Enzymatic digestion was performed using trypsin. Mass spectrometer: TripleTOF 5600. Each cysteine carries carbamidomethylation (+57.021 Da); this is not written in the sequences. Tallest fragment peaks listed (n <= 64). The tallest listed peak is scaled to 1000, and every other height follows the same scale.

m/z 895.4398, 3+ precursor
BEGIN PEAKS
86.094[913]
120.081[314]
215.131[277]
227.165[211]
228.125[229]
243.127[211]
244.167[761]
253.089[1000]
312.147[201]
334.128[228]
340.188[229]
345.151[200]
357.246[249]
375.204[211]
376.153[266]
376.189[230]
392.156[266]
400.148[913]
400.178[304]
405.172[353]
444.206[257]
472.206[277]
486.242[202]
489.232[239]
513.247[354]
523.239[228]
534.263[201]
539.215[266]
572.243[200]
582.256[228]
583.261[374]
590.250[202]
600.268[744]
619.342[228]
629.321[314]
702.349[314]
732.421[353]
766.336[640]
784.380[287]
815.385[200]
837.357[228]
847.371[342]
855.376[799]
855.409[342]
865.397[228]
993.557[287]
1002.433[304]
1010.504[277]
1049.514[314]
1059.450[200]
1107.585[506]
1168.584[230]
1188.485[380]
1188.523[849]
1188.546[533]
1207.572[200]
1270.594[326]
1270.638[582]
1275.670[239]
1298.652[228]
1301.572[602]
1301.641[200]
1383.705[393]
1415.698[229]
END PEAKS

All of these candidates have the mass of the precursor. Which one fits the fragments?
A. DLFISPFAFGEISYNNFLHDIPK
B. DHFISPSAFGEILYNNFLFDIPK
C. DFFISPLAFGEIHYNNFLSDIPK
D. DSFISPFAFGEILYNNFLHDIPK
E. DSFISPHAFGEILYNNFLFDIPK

B, i.e. DHFISPSAFGEILYNNFLFDIPK. Matched b and y ion counts: 3 for A, 14 for B, 2 for C, 3 for D and 11 for E.

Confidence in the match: secure, 99%
Annotated peaks: 86.094 = imm(L/I) | 120.081 = imm(F) | 228.125 = y4-NH3++ | 244.167 = y2 | 253.089 = b2 | 357.246 = y3 | 392.156 = YNN internal | 405.172 = AFGE internal | 513.247 = b4 | 582.256 = b5-H2O | 600.268 = b5 | 619.342 = y5 | 732.421 = y6 | 766.336 = b7-H2O | 855.409 = b8 | 993.557 = y8 | 1107.585 = y9 | 1188.523 = b11 | 1270.638 = y10 | 1301.641 = b12 | 1383.705 = y11